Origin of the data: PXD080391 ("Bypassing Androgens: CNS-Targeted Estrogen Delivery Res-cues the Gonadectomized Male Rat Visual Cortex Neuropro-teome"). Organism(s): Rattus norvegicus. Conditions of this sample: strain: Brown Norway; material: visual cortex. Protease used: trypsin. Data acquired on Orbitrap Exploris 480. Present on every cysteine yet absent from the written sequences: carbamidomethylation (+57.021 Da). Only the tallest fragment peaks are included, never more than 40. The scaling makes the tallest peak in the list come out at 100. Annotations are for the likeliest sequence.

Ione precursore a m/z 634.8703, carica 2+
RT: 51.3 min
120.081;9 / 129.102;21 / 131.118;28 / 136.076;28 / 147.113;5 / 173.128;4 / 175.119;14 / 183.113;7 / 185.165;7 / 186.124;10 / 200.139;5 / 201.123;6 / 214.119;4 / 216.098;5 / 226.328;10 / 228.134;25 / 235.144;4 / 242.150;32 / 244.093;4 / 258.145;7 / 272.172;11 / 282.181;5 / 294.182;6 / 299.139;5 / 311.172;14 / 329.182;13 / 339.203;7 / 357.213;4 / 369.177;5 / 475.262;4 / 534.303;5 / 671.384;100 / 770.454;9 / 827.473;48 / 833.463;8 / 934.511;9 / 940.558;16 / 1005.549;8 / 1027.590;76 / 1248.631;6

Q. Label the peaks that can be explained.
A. 671.384 y7, 1027.590 y11, 827.473 y9, 242.150 b2, 940.558 y10, 175.119 y1, 311.172 b3-H2O, 329.182 b3, 770.454 y8, 339.203 internal PVAA, 258.145 internal SLG, 183.113 internal SL-H2O, 201.123 internal SL, 216.098 internal QS, 173.128 internal SL-CO, 357.213 internal SLGV, 214.119 internal AAA, 475.262 y5

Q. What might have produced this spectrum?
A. LQSLGVPVAAASR [0.99]
Another precursor seems to contribute: INVYYNEATGNKYVPR/3 at m/z 634.32, with 228.134 b2, 272.172 y2, 534.303 y4, 833.463 y7, 934.511 y8, 1005.549 y9, 1248.631 y11